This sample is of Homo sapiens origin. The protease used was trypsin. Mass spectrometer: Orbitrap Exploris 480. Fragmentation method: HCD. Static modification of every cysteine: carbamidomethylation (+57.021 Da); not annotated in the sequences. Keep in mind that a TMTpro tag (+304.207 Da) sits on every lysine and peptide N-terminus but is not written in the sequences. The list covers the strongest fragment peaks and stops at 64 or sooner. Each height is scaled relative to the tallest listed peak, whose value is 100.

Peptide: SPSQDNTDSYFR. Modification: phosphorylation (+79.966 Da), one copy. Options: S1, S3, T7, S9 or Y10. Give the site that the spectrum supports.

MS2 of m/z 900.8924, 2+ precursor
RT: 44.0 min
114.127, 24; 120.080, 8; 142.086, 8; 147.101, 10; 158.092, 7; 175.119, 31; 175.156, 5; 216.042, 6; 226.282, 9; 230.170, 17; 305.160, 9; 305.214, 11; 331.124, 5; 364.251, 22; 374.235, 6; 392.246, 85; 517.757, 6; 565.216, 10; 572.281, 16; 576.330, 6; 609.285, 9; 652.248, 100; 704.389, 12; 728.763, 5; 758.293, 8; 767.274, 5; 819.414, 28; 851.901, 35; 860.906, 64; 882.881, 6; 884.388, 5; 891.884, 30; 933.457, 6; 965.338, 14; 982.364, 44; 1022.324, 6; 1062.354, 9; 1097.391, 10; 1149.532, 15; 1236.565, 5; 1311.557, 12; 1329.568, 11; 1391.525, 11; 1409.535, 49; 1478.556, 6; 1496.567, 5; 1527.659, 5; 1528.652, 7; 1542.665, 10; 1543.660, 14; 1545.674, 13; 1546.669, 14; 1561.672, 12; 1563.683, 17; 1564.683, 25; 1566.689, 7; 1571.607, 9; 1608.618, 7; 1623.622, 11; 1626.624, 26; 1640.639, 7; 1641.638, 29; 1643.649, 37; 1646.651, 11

The site is Y10, and the peptide is written SPSQDNTDSY(+79.97)FR. It is Y10, and not S9, that fits y3+ at 565.216 and b9+ at 1236.565. Putting the modification on Y10 matches y3+ at 565.216, y4+ at 652.248 and b8+ at 1149.532; putting it on T7 does not. A fit to y4+ at 652.248, b5+ at 819.414 and y7+ at 982.364 is obtained with Y10 and not with S3.

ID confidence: 99%
Explained peaks:
- y4+, 652.248
- b1+, 392.246
- y11+, 1409.535
- y7+, 982.364
- prec-H3PO4++, 851.901
- y1+, 175.119
- prec-H2O++, 891.884
- b5+, 819.414
- a1+, 364.251
- b8+, 1149.532
- y7-NH3+, 965.338
- b4+, 704.389
- intact tag, 305.214
- y11-H2O+, 1391.525
- y3+, 565.216
- y8+, 1097.391
- y2-NH3+, 305.160
- imm. F, 120.080
- y1-NH3+, 158.092
- b6+, 933.457
- imm. Y(ph), 216.042
- b3+, 576.330
- b9+, 1236.565
- y5+, 767.274
- internal SQD, 331.124